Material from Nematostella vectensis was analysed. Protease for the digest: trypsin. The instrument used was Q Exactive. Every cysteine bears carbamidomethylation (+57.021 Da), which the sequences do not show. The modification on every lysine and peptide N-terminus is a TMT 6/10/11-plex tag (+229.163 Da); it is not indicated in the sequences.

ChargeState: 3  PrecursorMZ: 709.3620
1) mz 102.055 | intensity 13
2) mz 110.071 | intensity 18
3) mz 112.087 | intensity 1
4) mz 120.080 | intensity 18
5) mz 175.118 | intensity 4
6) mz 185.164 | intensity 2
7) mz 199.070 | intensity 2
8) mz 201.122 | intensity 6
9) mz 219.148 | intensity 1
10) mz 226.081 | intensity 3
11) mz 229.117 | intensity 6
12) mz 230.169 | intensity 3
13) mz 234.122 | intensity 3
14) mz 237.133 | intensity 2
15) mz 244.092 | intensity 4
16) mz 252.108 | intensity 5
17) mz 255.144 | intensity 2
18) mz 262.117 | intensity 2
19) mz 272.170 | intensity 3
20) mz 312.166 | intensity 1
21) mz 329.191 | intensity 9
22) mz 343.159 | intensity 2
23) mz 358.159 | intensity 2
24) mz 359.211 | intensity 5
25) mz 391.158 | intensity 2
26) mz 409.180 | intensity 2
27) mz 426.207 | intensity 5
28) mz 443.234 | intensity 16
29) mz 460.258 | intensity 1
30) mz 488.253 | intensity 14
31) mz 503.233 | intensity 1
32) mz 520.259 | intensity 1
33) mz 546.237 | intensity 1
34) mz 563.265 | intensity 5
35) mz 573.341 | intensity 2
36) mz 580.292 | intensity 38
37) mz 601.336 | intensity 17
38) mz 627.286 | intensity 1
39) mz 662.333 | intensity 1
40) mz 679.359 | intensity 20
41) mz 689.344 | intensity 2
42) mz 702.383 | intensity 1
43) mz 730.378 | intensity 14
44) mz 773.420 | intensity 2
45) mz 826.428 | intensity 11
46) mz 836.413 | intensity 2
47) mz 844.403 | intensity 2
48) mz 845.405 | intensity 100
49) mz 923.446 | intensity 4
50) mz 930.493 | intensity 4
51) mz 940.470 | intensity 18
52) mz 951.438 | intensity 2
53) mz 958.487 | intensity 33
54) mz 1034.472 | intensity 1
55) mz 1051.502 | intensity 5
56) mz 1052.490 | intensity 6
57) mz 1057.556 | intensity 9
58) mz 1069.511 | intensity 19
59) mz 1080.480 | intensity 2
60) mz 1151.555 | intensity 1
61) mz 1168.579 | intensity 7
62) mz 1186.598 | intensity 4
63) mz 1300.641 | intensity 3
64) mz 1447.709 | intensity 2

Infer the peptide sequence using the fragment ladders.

The precursor is at m/z 709.3620, its charge is 3+, and its neutral mass is 2125.064 Da.

y-ion ladder, read starting at the C-terminus, from H2O plus a proton (19.018):
y1 175.118: +156.100 = R
y2 272.170: +97.052 = P
y3 329.191: +57.021 = G
y4 443.234: +114.043 = N
y5 580.292: +137.058 = H
y6 679.359: +99.067 = V
y7 826.428: +147.069 = F
y8 940.470: +114.042 = N
y9 1069.511: +129.041 = E
y10 1168.579: +99.068 = V
Gap between the last y ion and the whole peptide (MH+): 957.49 = unidentified residues

The b ladder begins at 1.007 (a proton) and is read from the N-terminus:
b1 359.211: +358.204 = E with the terminal +229.16
b2 488.253: +129.042 = E
b3 601.336: +113.083 = L/I
b4 730.378: +129.042 = E
b5 845.405: +115.027 = D
b6 958.487: +113.082 = L/I
b7 1057.556: +99.069 = V
b8 1186.598: +129.042 = E
b9 1300.641: +114.043 = N
b10 1447.709: +147.068 = F

Record: peptide EELEDIVENFVHNGPR, matched; mass 2125.064 Da, calculated. The masses do not tell L from I, so that choice is not read from the ladders.

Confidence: 0.99
Ion assignments:
- 102.055: immonium E
- 110.071: immonium H
- 112.087: immonium R-NH3
- 120.080: immonium F
- 175.118: y1
- 201.122: internal-DI-CO
- 226.081: internal-EN-H2O
- 229.117: internal-DI
- 230.169: intact tag
- 234.122: internal-NF-CO
- 237.133: internal-VH
- 244.092: internal-EN
- 252.108: internal-HN
- 255.144: y2-NH3
- 262.117: internal-NF
- 272.170: y2
- 312.166: y3-NH3
- 329.191: y3
- 343.159: internal-VEN
- 358.159: internal-LED
- 359.211: b1
- 391.158: internal-ENF
- 426.207: y4-NH3
- 443.234: y4
- 460.258: a2
- 488.253: b2
- 563.265: y5-NH3
- 573.341: a3
- 580.292: y5
- 601.336: b3
- 662.333: y6-NH3
- 679.359: y6
- 702.383: a4
- 730.378: b4
- 826.428: y7
- 845.405: b5
- 923.446: y8-NH3
- 930.493: a6
- 940.470: y8
- 958.487: b6
- 1051.502: y9-H2O
- 1052.490: y9-NH3
- 1057.556: b7
- 1069.511: y9
- 1151.555: y10-NH3
- 1168.579: y10
- 1186.598: b8
- 1300.641: b9
- 1447.709: b10